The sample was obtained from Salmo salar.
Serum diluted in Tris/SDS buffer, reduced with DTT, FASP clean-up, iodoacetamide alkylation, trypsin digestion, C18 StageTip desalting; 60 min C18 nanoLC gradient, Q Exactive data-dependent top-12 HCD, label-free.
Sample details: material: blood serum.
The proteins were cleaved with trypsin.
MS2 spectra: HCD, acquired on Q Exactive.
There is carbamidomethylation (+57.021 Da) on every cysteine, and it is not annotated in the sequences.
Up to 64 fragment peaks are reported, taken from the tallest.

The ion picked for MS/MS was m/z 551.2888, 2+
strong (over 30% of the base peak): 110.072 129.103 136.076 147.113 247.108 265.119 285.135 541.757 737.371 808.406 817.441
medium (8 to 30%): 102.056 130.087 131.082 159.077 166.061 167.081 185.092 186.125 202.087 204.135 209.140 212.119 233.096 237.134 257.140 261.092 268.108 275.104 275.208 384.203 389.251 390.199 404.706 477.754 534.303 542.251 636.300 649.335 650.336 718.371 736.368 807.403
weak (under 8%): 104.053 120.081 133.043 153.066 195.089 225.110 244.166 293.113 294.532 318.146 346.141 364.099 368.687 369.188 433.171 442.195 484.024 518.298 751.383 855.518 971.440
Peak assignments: 102.056 (imm(E)); 110.072 (imm(H)); 120.081 (imm(F)); 129.103 (y1-H2O+); 130.087 (y1-NH3+); 147.113 (y1+); 186.125 (y2-H2O+); 204.135 (y2+); 257.140 (a2+); 285.135 (b2+); 384.203 (b3+); 389.251 (y4+); 477.754 (y9++); 518.298 (y5+); 718.371 (y7+); 817.441 (y8+)
Match: FHVAEEGKGK
Confidence in the match: 0.99
PTMs: none; Chemical formula: C49H76N14O15; Theoretical neutral mass: 1100.5615 Da; Intensity explained: 38%; Observed mass: 1100.563 Da